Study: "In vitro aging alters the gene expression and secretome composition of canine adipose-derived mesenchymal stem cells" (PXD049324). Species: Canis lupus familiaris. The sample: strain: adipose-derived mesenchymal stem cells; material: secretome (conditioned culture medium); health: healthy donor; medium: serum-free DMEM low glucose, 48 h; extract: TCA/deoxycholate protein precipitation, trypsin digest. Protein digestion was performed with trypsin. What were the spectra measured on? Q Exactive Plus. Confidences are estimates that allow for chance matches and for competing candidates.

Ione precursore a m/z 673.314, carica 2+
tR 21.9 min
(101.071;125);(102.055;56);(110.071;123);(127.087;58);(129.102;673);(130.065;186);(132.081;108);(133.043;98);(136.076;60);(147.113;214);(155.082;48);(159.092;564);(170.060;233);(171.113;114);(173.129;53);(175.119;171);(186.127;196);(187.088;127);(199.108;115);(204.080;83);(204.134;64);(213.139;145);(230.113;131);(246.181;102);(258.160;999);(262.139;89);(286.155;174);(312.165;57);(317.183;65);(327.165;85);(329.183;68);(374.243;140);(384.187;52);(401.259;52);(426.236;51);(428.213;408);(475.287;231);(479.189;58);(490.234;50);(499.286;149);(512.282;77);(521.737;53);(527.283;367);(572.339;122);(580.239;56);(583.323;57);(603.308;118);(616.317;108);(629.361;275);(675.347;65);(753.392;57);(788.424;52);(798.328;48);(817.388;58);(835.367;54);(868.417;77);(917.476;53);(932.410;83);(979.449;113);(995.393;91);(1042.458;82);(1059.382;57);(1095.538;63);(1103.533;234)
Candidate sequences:
#1 WVQDSM(+15.99)AHLDK - 0.99
Molecular formula: C58H88N16O19S | Intensity explained: 40% | Cleavages seen: 7 of 10 | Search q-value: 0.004 | Order not fixed by the main ion series: W1-V2, S5-M6, H8-L9
Peak identities:
(101.071;125) = immonium Q;(102.055;56) = ?;(110.071;123) = immonium H;(127.087;58) = ?;(129.102;673) = y1-H2O;(130.065;186) = ?;(132.081;108) = ?;(133.043;98) = ?;(136.076;60) = ?;(147.113;214) = y1;(155.082;48) = ?;(159.092;564) = immonium W;(170.060;233) = ?;(171.113;114) = ?;(173.129;53) = ?;(175.119;171) = ?;(186.127;196) = ?;(187.088;127) = ?;(199.108;115) = ?;(204.080;83) = ?;(204.134;64) = ?;(213.139;145) = ?;(230.113;131) = ?;(246.181;102) = ?;(258.160;999) = a2;(262.139;89) = y2;(286.155;174) = b2;(312.165;57) = ?;(317.183;65) = ?;(327.165;85) = ?;(329.183;68) = ?;(374.243;140) = ?;(384.187;52) = ?;(401.259;52) = ?;(426.236;51) = ?;(428.213;408) = ?;(475.287;231) = ?;(479.189;58) = ?;(490.234;50) = ?;(499.286;149) = ?;(512.282;77) = y4;(521.737;53) = y9-H2O²⁺;(527.283;367) = ?;(572.339;122) = ?;(580.239;56) = ?;(583.323;57) = y5;(603.308;118) = ?;(616.317;108) = ?;(629.361;275) = ?;(675.347;65) = ?;(753.392;57) = y7-CH4SO;(788.424;52) = ?;(798.328;48) = ?;(817.388;58) = y7;(835.367;54) = ?;(868.417;77) = y8-CH4SO;(917.476;53) = ?;(932.410;83) = y8;(979.449;113) = ?;(995.393;91) = ?;(1042.458;82) = y9-H2O;(1059.382;57) = ?;(1095.538;63) = y10-CH4SO;(1103.533;234) = ?